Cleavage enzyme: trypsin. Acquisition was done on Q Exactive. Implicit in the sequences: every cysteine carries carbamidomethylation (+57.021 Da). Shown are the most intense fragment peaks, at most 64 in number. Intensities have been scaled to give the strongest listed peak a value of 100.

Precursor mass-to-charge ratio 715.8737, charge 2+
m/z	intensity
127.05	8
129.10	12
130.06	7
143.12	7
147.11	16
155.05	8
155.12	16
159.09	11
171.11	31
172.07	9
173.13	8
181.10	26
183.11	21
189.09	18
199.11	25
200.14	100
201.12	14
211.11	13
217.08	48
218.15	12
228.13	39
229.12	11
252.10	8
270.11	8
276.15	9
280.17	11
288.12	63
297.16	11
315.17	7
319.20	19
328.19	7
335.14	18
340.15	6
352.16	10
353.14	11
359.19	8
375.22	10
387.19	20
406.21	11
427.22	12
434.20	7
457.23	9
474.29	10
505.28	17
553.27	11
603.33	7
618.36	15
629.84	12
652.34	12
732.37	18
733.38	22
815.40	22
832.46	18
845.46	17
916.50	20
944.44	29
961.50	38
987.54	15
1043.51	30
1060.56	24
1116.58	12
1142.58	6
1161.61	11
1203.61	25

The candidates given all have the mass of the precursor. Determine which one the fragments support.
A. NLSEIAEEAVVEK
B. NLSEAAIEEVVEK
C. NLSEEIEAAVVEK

B, which is NLSEAAIEEVVEK. How many b and y ions match? 9 for A, 13 for B and 9 for C.

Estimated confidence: 99%
Fragment ions:
147.11 → y1
276.15 → y2
375.22 → y3
474.29 → y4
603.33 → y5
732.37 → y6
845.46 → y7
916.50 → y8
987.54 → y9
1116.58 → y10
1203.61 → y11
228.13 → b2
315.17 → b3
129.10 → y1-H2O
211.11 → b2-NH3
297.16 → b3-H2O
200.14 → a2
270.11 → int SEA-H2O
288.12 → int SEA
328.19 → int EVV
457.23 → int EEVV